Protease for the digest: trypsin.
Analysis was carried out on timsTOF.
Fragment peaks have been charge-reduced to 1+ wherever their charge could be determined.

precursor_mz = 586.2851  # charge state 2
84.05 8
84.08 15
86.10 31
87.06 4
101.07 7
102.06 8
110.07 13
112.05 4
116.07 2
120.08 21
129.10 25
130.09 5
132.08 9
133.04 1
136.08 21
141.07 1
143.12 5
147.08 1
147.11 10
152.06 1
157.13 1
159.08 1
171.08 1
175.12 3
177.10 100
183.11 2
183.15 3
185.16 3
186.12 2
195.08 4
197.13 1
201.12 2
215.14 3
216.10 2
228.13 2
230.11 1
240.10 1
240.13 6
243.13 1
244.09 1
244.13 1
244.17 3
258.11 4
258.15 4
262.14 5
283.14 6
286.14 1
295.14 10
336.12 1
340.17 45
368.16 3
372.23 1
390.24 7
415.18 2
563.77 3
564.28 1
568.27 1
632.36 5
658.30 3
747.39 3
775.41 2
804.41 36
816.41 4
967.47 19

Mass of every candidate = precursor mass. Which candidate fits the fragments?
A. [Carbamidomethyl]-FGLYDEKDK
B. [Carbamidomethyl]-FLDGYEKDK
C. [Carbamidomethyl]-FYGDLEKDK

Option C, [Carbamidomethyl]-FYGDLEKDK. Per candidate, the matched b and y ions number 4 for A, 4 for B and 8 for C.

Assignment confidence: 0.85
Fragment matches: y1+ = 147.11, y2+ = 262.14, y3+ = 390.24, y5+ = 632.36, y6+ = 747.39, y7+ = 804.41, y8+ = 967.47, b2+ = 368.16, y1-H2O+ = 129.10, y1-NH3+ = 130.09, y2-H2O+ = 244.13, y3-H2O+ = 372.23, a1+ = 177.10, a2+ = 340.17, int(LE-CO) = 215.14, int(EK-H2O) = 240.13, int(LE) = 243.13, int(EK) = 258.15, int(GDL) = 286.14, int(YGD) = 336.12, int(GDLE) = 415.18, imm(E-H2O) = 84.05, imm(K-NH3) = 84.08, imm(L/I) = 86.10, imm(E) = 102.06, imm(F) = 120.08, imm(Y) = 136.08